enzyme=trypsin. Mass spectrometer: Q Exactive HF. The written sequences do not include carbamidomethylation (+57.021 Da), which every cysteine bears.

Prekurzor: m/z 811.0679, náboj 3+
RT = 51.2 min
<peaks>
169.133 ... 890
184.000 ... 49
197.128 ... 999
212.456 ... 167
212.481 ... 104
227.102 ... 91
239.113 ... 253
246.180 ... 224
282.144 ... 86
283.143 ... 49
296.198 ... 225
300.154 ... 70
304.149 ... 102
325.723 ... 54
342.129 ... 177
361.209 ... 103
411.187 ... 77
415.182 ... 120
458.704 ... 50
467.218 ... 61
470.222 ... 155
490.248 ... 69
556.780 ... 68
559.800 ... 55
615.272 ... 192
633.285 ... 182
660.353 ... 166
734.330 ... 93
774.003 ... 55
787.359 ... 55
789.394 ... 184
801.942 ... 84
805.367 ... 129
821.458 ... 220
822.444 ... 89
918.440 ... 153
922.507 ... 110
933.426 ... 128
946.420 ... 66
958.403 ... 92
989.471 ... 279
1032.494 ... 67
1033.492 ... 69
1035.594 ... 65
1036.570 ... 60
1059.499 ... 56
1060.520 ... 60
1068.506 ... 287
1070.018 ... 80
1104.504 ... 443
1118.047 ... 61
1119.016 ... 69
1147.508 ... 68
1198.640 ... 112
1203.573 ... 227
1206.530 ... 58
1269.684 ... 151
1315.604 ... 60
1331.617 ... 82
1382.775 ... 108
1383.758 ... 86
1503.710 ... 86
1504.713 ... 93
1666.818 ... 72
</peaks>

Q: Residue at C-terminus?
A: Lysine, i.e. K.

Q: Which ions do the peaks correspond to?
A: 246.180 is y2+ +VK | 361.209 is y3+ +D | 490.248 is y4+ +E | 660.353 is y5+ +K[+42.0106] | 789.394 is y6+ +E | 918.440 is y7+ +E | 989.471 is y8+ +A | 1104.504 is y9+ +D | 1203.573 is y10+ +V | 1331.617 is y11+ +Q | 1503.710 is y13+ +TA | 1068.506 is y18++ | 1118.047 is y19++ +V | 197.128 is b2+ +VP | 296.198 is b3+ +V | 1059.499 is y18-H2O++ | 169.133 is a2+ | 227.102 is internal PE | 282.144 is internal EK[+42.0106]-H2O | 300.154 is internal EK[+42.0106] | 342.129 is internal PED | 415.182 is internal K[+42.0106]ED | 470.222 is internal PEDK | 633.285 is internal PEDKY | 734.330 is internal PEDKYT | 1504.713 is y13+ iso1

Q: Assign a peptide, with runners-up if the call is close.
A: VPVPEDKYTAQVDAEEK[+42.0106]EDVK
Confidence: 99%
Next best: none close

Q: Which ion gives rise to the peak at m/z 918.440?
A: m/z 918.440 is assigned as y7+, that is, the last 7 residues (EEKEDVK), charge 1+.

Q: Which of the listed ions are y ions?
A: y2, y3, y4, y5, y6, y7, y8, y9, y10, y11, y13, y18 and y19.

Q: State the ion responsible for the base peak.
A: Ion b2+ is the peak at m/z 197.128: the first 2 residues (VP), charge 1+.